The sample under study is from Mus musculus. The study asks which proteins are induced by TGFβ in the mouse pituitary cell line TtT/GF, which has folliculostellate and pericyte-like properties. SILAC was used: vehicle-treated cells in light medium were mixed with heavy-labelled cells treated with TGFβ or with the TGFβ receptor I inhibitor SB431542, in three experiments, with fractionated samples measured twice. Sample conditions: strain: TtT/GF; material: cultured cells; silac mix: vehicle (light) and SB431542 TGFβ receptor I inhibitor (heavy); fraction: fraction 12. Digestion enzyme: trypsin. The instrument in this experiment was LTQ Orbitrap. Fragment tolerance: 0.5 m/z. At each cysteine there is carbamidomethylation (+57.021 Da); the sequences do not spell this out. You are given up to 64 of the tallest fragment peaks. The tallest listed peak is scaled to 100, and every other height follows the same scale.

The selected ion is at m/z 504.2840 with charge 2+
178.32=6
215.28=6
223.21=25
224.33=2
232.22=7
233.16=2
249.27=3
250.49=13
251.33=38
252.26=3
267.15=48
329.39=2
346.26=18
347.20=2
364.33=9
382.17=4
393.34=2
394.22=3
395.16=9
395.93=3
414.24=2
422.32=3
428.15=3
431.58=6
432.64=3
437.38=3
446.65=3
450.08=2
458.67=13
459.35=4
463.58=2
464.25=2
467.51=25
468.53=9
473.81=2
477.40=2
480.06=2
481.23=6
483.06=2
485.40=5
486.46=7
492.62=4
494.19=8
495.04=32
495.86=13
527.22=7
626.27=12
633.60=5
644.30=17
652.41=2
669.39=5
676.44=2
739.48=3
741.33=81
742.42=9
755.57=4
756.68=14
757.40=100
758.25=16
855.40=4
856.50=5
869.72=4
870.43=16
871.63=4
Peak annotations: 267.15: y(2) +NK(+6), 382.17: y(3) +D, 481.23: y(4) +V, 644.30: y(5) +Y, 757.40: y(6) +I, 870.43: y(7) +I, 364.33: b(3) +HII, 527.22: b(4) +Y, 741.33: b(6) +VD, 855.40: b(7) +N, 464.25: y(4)-NH3, 346.26: b(3)-H2O, 223.21: a(2), 626.27: b(5) or y(5)-H2O, 495.04: precursor-H2O(2+), 742.42: b(6)+i, 758.25: y(6)+i
Candidate: HIIYVDNK(+6)
Confidence in the match: 0.99
Bond coverage: 7 of 7; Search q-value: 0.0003; Protein: Long-chain-fatty-acid--CoA ligase 4 (Acsl4, Q9QUJ7); Location: 224-231; Organism: Mus musculus; Order taken from the database: none